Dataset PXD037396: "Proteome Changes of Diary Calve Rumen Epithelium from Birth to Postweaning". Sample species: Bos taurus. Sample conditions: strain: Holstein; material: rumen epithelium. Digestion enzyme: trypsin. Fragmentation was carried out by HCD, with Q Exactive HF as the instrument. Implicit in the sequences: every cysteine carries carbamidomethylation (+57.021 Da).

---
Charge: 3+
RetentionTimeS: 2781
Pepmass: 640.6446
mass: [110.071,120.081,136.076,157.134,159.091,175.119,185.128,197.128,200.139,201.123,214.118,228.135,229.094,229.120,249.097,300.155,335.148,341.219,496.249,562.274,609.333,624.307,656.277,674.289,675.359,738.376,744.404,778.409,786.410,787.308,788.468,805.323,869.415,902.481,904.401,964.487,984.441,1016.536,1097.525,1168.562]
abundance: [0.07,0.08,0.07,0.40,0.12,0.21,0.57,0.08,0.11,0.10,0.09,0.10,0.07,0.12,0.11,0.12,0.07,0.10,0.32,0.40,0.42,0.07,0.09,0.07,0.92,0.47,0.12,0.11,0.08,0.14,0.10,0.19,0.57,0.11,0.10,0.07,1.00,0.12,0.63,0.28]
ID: QHFSSSMVNNIINLCR [high]
Calculated mass: 1918.9142 Da | Precursor error: -1.2 ppm | Matched intensity: 29% | Bonds covered: 8 of 15 | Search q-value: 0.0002 | Protein: Plakophilin-1 (PKP1, Q28161) | Position in protein: 658-673 | Taxon: Bos taurus
Fragment ions: y1 at 175.119, y2 at 335.148, y4 at 562.274, y5 at 675.359, y7 at 902.481, y8 at 1016.536, b6 at 674.289, b7 at 805.323, b8 at 904.401, b2-NH3 at 249.097, b6-H2O at 656.277, internal-NII at 341.219, imm. H at 110.071, imm. F at 120.081
Probably co-isolated: LALDMEISAYR, charge 2, m/z 641.33; its peaks: b2 at 185.128, y4 at 496.249, y5 at 609.333, y6 at 738.376, y7 at 869.415, y8 at 984.441, y9 at 1097.525, y10 at 1168.562